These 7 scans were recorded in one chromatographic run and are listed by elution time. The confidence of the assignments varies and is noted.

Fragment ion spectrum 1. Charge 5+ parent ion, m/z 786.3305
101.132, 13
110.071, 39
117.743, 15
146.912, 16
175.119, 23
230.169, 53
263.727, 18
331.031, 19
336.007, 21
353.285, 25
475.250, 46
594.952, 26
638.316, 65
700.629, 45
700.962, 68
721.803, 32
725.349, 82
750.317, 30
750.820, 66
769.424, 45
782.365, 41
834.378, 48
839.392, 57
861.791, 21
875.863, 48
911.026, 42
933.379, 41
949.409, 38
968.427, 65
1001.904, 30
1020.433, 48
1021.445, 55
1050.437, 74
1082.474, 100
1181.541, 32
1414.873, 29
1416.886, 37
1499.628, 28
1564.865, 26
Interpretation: [TMT6plex]-NMYSGGENVQMN[Deamidated]GDTPHDGGHGGGGGGHADC[Carbamidomethyl]EELQR (85%)
Molecular formula: C153[13C]4H236N51[15N]O61S3
Matched intensity: 74%
Bonds covered: 18 of 35
Residues the ladder does not order: N1-M2, Q10-T15, G19-H21, G23-H28, C31-Q35
Annotation: 110.071 Imm-H; 175.119 y1; 230.169 intact tag; 475.250 b2; 638.316 b3; 700.629 y21+++; 700.962 y21+++ isotope; 721.803 y14++; 725.349 b4; 750.317 y15++; 782.365 b5; 834.378 y6; 839.392 b6; 875.863 y18++; 933.379 y19++; 949.409 y7; 968.427 b7; 1001.904 y20++; 1020.433 y8; 1021.445 y8 isotope; 1050.437 y21++; 1082.474 b8; 1181.541 b9; 1499.628 y15

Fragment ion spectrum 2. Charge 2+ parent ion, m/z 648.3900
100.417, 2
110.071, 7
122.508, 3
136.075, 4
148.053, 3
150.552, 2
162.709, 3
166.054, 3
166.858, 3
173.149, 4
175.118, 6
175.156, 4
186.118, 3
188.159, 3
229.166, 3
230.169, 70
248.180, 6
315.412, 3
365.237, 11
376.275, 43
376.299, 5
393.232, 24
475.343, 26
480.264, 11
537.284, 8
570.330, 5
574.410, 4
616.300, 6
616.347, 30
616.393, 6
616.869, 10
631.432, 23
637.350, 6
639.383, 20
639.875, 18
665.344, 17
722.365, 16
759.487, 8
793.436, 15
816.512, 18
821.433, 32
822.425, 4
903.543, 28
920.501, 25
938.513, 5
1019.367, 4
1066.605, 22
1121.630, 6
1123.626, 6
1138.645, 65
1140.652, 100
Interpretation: [TMT6plex]-YSGQGVVK[TMT6plex] (99%)
Molecular formula: C53[13C]8H100N12[15N]2O16
Matched intensity: 56%
Bonds covered: 7 of 7
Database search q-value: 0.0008
Residues the ladder does not order: none
Annotation: 136.075 Imm-Y; 230.169 intact tag; 365.237 a1; 376.275 y1; 393.232 b1; 475.343 y2; 480.264 b2; 537.284 b3; 574.410 y3; 631.432 y4; 637.350 a4; 639.383 precursor-H2O++; 639.875 precursor-NH3++; 665.344 b4; 722.365 b5; 759.487 y5; 793.436 a6; 816.512 y6; 821.433 b6; 903.543 y7; 920.501 b7

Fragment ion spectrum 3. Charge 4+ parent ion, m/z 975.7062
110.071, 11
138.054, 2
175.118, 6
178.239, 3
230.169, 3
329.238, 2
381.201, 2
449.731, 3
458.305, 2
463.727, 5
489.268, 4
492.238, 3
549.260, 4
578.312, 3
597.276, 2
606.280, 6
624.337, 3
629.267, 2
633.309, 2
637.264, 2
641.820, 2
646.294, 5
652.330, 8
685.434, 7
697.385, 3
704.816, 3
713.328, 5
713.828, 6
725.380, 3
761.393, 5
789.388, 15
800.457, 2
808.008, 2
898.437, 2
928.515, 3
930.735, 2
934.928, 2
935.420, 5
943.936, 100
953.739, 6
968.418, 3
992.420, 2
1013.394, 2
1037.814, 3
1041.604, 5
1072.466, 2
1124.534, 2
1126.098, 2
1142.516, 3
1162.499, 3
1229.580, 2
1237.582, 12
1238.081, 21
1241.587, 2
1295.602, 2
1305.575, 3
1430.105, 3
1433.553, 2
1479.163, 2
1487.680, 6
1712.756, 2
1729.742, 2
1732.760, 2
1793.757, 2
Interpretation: [TMT6plex]-VC[Carbamidomethyl]YHHGNNVDPEERDC[Carbamidomethyl]PEAFSDIQDVQILGR at M+1 (80%); [TMT6plex]-VC[Carbamidomethyl]YHHGNN[Deamidated]VDPEERDC[Carbamidomethyl]PEAFSDIQDVQILGR (5%)
Annotation under the best match: 110.071 Imm-H; 175.118 y1; 230.169 intact tag; 329.238 b1; 458.305 y4; 463.727 b5++; 489.268 b2; 492.238 b6++; 549.260 b7++; 597.276 b8-H2O++; 606.280 b8++; 624.337 a3; 646.294 b14+++; 652.330 b3; 685.434 y6; 704.816 b10-NH3++; 713.328 b10++; 713.828 b10++ isotope; 761.393 a4; 789.388 b4; 800.457 y7; 928.515 y8; 1041.604 y9; 1124.534 y19++; 1237.582 y21++; 1238.081 y21++ isotope

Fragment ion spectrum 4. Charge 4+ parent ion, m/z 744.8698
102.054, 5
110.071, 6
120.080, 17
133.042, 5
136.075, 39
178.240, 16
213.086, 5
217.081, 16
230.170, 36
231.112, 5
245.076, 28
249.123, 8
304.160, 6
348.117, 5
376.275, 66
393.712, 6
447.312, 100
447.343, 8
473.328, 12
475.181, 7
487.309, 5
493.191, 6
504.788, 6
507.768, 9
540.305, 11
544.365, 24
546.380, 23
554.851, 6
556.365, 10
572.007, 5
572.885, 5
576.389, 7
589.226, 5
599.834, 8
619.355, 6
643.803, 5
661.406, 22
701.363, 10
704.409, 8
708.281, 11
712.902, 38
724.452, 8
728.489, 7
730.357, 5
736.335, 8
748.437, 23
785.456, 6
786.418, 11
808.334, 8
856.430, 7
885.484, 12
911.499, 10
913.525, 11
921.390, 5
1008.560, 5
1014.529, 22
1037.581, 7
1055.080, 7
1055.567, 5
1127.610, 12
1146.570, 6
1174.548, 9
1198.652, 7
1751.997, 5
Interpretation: DEFTNTC[Carbamidomethyl]PSDK[TMT6plex]EVEIAYSDVAK[TMT6plex] (90%)
Molecular formula: C123[13C]8H204N28[15N]2O46S
Matched intensity: 56%
Bonds covered: 10 of 21
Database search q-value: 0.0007
Residues the ladder does not order: D1-E2, F3-T4, N5-T6, P8-A16
Annotation: 102.054 Imm-E; 120.080 Imm-F; 133.042 Imm-C(cam); 136.075 Imm-Y; 217.081 a2; 230.170 intact tag; 231.112 internal FT-H2O; 245.076 b2; 249.123 internal FT; 376.275 y1; 447.312 y2; 475.181 b4-H2O; 487.309 internal K[TMT6plex]E; 493.191 b4; 546.380 y3; 589.226 b5-H2O; 661.406 y4; 708.281 b6; 748.437 y5; 786.418 internal PSDK[TMT6plex]E; 885.484 internal PSDK[TMT6plex]EV; 911.499 y6; 1055.080 y15++

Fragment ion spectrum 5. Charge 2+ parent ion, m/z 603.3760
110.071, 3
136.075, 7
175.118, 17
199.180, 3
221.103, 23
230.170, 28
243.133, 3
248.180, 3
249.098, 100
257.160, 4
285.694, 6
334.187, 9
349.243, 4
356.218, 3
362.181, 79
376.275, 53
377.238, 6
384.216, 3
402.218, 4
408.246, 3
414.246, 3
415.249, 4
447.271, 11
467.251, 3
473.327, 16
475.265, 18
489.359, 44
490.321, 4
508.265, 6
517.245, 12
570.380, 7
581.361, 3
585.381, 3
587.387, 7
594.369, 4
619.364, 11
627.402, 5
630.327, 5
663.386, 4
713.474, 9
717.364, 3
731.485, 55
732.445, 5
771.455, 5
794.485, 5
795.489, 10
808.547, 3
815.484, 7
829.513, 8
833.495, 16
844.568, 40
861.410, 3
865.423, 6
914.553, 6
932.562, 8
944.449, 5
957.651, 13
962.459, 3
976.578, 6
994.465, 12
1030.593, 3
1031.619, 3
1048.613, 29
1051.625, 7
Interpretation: [TMT6plex]-FLELTVVR (90%)
Molecular formula: C54[13C]4H97N12[15N]O14
Matched intensity: 17%
Bonds covered: 7 of 7
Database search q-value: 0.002
Residues the ladder does not order: none
Annotation: 175.118 y1; 230.170 intact tag; 257.160 y2-NH3; 349.243 a1; 377.238 b1; 490.321 b2; 587.387 y5; 594.369 precursor-H2O++; 619.364 b3; 732.445 b4; 815.484 b5-H2O; 829.513 y7; 833.495 b5; 914.553 b6-H2O; 932.562 b6

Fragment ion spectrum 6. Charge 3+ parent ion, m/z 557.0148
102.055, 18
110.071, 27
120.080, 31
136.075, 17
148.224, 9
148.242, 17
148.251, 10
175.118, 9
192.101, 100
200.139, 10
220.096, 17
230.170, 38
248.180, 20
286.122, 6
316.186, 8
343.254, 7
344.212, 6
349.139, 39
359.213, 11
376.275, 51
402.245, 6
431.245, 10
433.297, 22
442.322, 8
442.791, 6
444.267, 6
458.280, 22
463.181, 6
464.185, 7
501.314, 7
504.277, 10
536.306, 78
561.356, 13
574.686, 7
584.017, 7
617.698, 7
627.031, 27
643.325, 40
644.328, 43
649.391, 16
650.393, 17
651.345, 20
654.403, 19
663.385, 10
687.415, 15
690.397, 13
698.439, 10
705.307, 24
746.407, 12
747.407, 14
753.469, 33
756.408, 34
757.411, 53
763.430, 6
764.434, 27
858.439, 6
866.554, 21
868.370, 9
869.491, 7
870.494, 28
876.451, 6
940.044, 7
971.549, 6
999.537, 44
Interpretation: [TMT6plex]-IVPN[Deamidated]VLLEQGK[TMT6plex] (98%)
Molecular formula: C71[13C]8H135N15[15N]2O21
Matched intensity: 20%
Bonds covered: 9 of 10
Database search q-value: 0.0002
Residues the ladder does not order: P3-N4
Annotation: 102.055 Imm-E; 230.170 intact tag; 343.254 b1; 376.275 y1; 402.245 y5++; 433.297 y2; 442.322 b2; 561.356 y3; 654.403 b4; 690.397 y4; 753.469 b5; 866.554 b6

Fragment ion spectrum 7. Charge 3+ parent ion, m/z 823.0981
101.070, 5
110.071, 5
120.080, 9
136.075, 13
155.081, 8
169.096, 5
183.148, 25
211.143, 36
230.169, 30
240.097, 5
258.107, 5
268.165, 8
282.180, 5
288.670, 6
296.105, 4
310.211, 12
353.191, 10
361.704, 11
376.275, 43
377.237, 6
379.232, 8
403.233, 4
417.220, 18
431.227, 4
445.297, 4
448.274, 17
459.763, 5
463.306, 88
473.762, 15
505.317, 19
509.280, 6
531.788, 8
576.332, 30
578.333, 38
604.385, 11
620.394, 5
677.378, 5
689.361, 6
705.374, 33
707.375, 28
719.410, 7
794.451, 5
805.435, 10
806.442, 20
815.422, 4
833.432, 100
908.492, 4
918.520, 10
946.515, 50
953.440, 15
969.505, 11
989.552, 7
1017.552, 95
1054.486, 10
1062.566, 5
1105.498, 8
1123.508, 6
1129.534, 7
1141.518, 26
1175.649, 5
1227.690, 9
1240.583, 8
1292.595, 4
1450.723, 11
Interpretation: [TMT6plex]-FAQEQIAPLVSTMDEN[Deamidated]SK[TMT6plex] (99%)
Molecular formula: C102[13C]8H177N23[15N]2O36S
Matched intensity: 77%
Bonds covered: 15 of 17
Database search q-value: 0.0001
Residues the ladder does not order: P8-L9, M13-D14
Annotation: 101.070 Imm-Q; 120.080 Imm-F; 169.096 internal AP; 183.148 internal PL-CO; 211.143 internal PL; 230.169 intact tag; 240.097 internal QE-H2O; 258.107 internal QE; 282.180 internal IAP; 310.211 internal PLV; 376.275 y1; 377.237 b1; 445.297 y2-H2O; 448.274 b2; 463.306 y2; 576.332 b3; 578.333 y3; 677.378 a4; 689.361 y4-H2O; 705.374 b4; 707.375 y4; 805.435 a5; 815.422 b5-H2O; 833.432 b5; 918.520 a6; 946.515 b6; 953.440 y6; 989.552 a7; 1017.552 b7; 1054.486 y7; 1123.508 y8-H2O; 1141.518 y8; 1227.690 b9; 1240.583 y9; 1450.723 y11

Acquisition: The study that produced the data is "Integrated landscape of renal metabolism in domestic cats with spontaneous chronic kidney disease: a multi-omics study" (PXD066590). The specimen is from Felis catus. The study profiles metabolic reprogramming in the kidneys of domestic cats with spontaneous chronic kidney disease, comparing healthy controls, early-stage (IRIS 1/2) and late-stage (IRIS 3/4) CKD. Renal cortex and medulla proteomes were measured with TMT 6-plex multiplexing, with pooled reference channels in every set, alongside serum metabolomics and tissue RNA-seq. The sample: material: kidney cortex. Protein cleavage by trypsin. Mass spectrometer: Orbitrap Fusion Lumos.